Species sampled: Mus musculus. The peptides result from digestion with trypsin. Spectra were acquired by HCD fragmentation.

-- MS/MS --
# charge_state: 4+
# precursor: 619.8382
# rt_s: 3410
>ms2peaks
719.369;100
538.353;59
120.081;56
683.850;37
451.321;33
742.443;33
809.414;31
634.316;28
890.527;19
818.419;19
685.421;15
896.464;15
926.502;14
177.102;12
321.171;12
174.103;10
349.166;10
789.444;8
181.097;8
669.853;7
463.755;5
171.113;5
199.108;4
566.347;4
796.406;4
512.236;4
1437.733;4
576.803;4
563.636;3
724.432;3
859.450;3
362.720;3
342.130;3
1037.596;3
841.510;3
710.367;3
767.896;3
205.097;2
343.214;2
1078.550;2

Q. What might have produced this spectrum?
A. (+304.21)-GIQGEHPEDVAPTVGFSK(+304.21)
How sure: 99%

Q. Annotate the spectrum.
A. 719.37 [b11^2+], 538.35 [y2], 120.08 [imm. F], 683.85 [b10^2+], 451.32 [y1], 742.44 [y4], 809.41 [b13-18^2+], 634.32 [b9^2+], 818.42 [b13^2+], 685.42 [y3], 896.46 [b15^2+], 926.50 [b6], 177.10 [internal GF-28], 789.44 [b5], 181.10 [internal PT-18], 463.76 [b6^2+], 171.11 [internal VA], 199.11 [internal PT], 512.24 [internal PEDVA], 1437.73 [b11], 576.80 [b8^2+], 724.43 [y4-18], 362.72 [y4-18^2+], 342.13 [internal PED], 841.51 [y5], 710.37 [b11-18^2+], 767.90 [b12^2+], 205.10 [internal GF], 343.21 [y3^2+]

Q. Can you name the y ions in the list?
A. y1, y2, y3, y4 and y5.

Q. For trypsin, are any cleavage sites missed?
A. None present.

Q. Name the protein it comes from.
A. ADP-ribosylation factor-like protein 13B (Arl13b, Q640N2), residues 40 to 57.

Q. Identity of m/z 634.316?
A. m/z 634.316 represents b9^2+, namely the first 9 residues (GIQGEHPED), charge 2+.